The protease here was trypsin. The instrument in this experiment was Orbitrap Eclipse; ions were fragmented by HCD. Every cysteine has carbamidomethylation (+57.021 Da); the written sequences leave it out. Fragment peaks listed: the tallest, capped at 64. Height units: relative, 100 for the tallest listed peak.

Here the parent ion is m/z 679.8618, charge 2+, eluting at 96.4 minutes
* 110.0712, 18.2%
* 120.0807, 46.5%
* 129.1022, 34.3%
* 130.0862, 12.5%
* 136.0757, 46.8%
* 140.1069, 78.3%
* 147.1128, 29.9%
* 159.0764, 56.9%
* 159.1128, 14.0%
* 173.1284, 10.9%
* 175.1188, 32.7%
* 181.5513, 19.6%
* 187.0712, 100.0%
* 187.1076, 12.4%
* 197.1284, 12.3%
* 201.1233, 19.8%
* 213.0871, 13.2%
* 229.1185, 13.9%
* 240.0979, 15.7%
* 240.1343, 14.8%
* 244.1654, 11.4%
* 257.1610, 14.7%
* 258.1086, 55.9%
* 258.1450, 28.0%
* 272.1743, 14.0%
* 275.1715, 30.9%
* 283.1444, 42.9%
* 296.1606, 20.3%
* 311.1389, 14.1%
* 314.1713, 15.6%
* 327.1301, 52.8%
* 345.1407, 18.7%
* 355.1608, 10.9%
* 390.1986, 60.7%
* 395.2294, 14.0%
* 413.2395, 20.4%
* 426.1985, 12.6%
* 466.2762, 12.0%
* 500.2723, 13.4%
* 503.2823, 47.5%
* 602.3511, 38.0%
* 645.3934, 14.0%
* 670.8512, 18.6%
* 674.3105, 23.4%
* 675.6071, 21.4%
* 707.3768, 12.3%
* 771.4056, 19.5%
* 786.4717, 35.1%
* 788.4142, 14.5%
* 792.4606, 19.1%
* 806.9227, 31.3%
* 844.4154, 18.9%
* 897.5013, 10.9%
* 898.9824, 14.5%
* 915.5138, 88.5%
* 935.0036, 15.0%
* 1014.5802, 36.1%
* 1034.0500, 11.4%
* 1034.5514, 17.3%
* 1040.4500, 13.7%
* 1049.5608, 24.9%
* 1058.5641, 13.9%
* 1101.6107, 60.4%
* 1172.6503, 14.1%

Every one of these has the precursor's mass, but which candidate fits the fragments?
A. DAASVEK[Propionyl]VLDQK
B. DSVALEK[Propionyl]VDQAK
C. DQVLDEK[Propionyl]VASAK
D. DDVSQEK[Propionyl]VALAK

Candidate A. Matched fragment ions of the b and y series: 13 for A, 1 for B, 1 for C and 1 for D.

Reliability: high
Peak assignments: b2 187.0712, y7 915.5138, y3 390.1986, y9 1101.6107, a2 159.0764, b3 258.1086, b4-H2O 327.1301, y4 503.2823, y5 602.3511, y8 1014.5802, y6 786.4717, y1-H2O 129.1022, y2 275.1715, y1 147.1128, y2-NH3 258.1450, int VEK[Propionyl] 413.2395, int EK[Propionyl]-H2O 296.1606, int VE-CO 201.1233, b4 345.1407, prec-H2O++ 670.8512, b3-H2O 240.0979, int EK[Propionyl] 314.1713, y2-H2O 257.1610, y10 1172.6503, int VEK[Propionyl]-H2O 395.2294, int SV-CO 159.1128, int VE 229.1185, int SVEK[Propionyl] 500.2723, b5-H2O 426.1985, y1-NH3 130.0862, int SV 187.1076, y7-H2O 897.5013